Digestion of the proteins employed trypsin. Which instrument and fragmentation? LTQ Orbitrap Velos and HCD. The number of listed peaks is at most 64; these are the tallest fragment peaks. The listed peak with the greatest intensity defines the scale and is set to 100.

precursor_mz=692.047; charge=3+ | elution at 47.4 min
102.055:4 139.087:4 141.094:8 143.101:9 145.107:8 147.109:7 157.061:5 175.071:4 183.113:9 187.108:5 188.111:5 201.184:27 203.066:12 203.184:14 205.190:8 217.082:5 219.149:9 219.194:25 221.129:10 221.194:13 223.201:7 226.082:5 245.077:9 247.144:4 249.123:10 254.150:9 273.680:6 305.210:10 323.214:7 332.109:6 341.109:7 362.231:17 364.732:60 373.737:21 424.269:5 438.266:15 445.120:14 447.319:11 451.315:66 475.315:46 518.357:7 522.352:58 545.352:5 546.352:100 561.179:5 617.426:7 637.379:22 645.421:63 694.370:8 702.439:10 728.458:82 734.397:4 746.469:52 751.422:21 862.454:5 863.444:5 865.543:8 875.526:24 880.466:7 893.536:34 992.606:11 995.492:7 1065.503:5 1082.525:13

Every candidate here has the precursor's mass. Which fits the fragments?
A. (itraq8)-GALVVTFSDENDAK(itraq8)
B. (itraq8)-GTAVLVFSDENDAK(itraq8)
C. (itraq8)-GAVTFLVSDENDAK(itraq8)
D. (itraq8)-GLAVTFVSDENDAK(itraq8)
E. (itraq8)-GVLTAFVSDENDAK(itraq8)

Selected: D, (itraq8)-GLAVTFVSDENDAK(itraq8). Count of matched b and y ions: 11 for A, 10 for B, 10 for C, 14 for D and 11 for E.

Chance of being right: 99%
Labelled peaks:
102.055: E immonium
175.071: internal SD-CO
187.108: internal VS
203.066: internal SD
217.082: internal DE-CO
219.149: internal FV-CO
221.129: internal TF-CO
245.077: internal DE
247.144: internal FV
249.123: internal TF
305.210: cleaved tag
332.109: internal SDE
362.231: b1
447.319: a2
451.315: y1
475.315: b2
518.357: a3
522.352: y2
546.352: b3
617.426: a4
637.379: y3
645.421: b4
728.458: b5-H2O
734.397: y4-NH3
746.469: b5
751.422: y4
862.454: y5-H2O
863.444: y5-NH3
865.543: a6
875.526: b6-H2O
880.466: y5
893.536: b6
992.606: b7
995.492: y6
1065.503: y7-NH3
1082.525: y7